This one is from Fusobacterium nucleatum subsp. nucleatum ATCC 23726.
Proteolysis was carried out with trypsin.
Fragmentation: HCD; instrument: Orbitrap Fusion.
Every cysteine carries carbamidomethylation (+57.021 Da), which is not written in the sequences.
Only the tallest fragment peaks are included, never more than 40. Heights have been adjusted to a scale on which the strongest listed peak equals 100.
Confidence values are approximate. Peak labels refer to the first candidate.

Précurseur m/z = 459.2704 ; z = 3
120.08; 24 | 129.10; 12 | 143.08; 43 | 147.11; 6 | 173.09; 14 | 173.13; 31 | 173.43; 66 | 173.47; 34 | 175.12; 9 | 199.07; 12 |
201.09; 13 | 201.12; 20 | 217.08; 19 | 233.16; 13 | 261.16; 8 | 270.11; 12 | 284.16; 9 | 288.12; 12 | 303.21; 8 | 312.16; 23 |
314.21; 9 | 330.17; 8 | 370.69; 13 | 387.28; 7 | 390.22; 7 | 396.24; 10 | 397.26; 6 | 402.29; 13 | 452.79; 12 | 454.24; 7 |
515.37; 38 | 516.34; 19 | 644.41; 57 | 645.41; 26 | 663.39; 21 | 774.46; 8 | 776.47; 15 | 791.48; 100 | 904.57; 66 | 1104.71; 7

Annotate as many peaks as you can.
| m/z | ion |
|---|---|
| 147.11 | y1 +K |
| 303.21 | y2 +R |
| 402.29 | y3 +V |
| 515.37 | y4 +I |
| 644.41 | y5 +E |
| 791.48 | y6 +F |
| 396.24 | y6++ |
| 904.57 | y7 +L |
| 452.79 | y7++ |
| 143.08 | b2 +AA |
| 129.10 | y1-H2O |
| 774.46 | y6-NH3 |
| 173.13 | SI-CO internal |
| 199.07 | ES-H2O internal |
| 201.12 | SI internal |
| 217.08 | ES internal |
| 261.16 | LF internal |
| 270.11 | AES-H2O internal |
| 288.12 | AES internal |
| 314.21 | SIL internal |
| 120.08 | Imm-F |

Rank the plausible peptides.
AAESILFEIVRK
Estimated confidence: 99%

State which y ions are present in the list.
y1, y2, y3, y4, y5, y6 and y7.